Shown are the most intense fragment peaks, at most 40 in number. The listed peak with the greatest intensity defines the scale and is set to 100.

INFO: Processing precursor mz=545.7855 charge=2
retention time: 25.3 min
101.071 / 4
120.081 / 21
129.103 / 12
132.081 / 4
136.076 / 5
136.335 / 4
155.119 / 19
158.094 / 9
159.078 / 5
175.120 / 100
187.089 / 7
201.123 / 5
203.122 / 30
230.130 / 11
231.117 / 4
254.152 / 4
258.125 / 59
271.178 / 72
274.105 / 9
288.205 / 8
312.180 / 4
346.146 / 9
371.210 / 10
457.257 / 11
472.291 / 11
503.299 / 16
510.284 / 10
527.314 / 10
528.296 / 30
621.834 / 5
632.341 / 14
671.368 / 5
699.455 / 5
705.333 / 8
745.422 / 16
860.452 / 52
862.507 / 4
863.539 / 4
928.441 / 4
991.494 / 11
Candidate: VMDLETNLR
Assignment confidence: 99%
Runners-up: none
Modified residues: none | Molecular formula: C45H79N13O16S | Precursor mass error: +7.0 ppm | Share of listed intensity explained: 54% | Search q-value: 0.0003 | Protein: Two-component system response regulator (C3Y92_00655, A0A4P6HFV8)
Explained peaks: 158.094 (y1-NH3) | 175.120 (y1) | 203.122 (a2) | 231.117 (b2) | 271.178 (y2-NH3) | 288.205 (y2) | 346.146 (b3) | 503.299 (y4) | 632.341 (y5) | 745.422 (y6) | 860.452 (y7) | 991.494 (y8)

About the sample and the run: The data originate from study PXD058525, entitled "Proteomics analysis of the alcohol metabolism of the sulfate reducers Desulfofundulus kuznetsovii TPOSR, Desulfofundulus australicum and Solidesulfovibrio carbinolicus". Experimental condition: material: cells; genotype: wild type; treatment: electron donor: methanol; dose: 20 mM; medium: sulfate basal medium with cobalt and vitamin B12; time: mid-exponential phase. Digested with trypsin. Acquisition details: instrument Orbitrap Exploris 480, fragmentation HCD.